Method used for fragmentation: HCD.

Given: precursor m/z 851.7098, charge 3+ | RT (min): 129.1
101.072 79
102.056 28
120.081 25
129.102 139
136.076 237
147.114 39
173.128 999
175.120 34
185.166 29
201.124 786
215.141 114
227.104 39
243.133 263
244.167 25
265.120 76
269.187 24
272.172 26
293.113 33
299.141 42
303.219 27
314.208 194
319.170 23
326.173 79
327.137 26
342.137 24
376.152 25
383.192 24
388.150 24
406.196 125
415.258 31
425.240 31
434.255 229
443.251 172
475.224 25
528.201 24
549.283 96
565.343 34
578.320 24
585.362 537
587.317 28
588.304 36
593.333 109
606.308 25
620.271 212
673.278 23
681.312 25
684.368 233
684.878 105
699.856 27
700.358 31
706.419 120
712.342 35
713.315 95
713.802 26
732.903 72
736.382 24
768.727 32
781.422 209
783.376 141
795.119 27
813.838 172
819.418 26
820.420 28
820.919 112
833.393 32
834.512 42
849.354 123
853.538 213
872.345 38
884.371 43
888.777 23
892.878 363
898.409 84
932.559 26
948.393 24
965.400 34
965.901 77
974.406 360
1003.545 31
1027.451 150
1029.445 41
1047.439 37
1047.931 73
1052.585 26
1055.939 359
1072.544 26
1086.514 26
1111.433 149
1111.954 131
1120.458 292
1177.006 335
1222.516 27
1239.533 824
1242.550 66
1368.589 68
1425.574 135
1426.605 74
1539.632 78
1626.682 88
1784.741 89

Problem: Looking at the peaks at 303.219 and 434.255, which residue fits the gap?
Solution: Observed difference: 131.036. Matching residue: methionine (M). Residue mass: 131.040.

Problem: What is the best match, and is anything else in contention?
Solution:
1) TVIEYYSASNGEPDEDAYDMRK	0.99

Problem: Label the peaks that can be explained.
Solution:
102.056 immonium E
129.102 y_1-H2O
136.076 immonium Y
147.114 y_1
173.128 a_2
201.124 b_2
215.141 internal-IE-CO
227.104 internal-EP
243.133 internal-IE
265.120 internal-EY-CO
293.113 internal-EY
299.141 internal-YY-CO
303.219 y_2
314.208 b_3
327.137 internal-YY
383.192 y_6-H2O++
388.150 internal-SNGE
406.196 internal-IEY
415.258 a_4
425.240 b_4-H2O
434.255 y_3
443.251 b_4
549.283 y_4
578.320 a_5
588.304 b_5-H2O
606.308 b_5
620.271 y_10++
712.342 y_5
783.376 y_6
813.838 y_14++
849.354 y_15++
884.371 y_16-NH3++
892.878 y_16++
898.409 y_7
965.400 y_17-H2O++
965.901 y_17-NH3++
974.406 y_17++
1027.451 y_8
1047.439 y_18-NH3++
1047.931 y_18-NH3++ isotope
1055.939 y_18++
1111.954 y_19-NH3++
1120.458 y_19++
1177.006 y_20++
1222.516 y_10-NH3
1239.533 y_10
1368.589 y_11
1539.632 y_13
1626.682 y_14
1784.741 y_16

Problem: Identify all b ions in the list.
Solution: b2, b3, b4 and b5.